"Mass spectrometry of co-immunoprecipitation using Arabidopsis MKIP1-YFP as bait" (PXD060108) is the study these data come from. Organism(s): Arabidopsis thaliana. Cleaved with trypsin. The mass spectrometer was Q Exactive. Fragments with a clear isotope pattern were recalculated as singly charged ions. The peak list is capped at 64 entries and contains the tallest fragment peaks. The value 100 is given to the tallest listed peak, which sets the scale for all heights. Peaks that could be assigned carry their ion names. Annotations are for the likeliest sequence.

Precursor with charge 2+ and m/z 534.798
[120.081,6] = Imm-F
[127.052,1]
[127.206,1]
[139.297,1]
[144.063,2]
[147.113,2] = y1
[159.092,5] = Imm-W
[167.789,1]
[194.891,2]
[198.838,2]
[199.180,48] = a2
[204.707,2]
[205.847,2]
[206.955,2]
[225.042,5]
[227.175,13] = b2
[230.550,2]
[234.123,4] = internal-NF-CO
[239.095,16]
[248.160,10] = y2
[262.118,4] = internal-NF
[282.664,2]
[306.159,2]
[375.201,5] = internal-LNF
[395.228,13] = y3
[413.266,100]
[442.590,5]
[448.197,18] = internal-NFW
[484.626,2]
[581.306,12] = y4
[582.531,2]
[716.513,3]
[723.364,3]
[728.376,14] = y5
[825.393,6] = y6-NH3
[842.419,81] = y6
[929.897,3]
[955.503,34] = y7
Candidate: ILNFWFTK
Certainty: 99%
Modified residues: none
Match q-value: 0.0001
Source protein: Protein TIC 214 (TIC214, P56785)
Location: 1348-1355
Species: Arabidopsis thaliana
Order taken from the database: none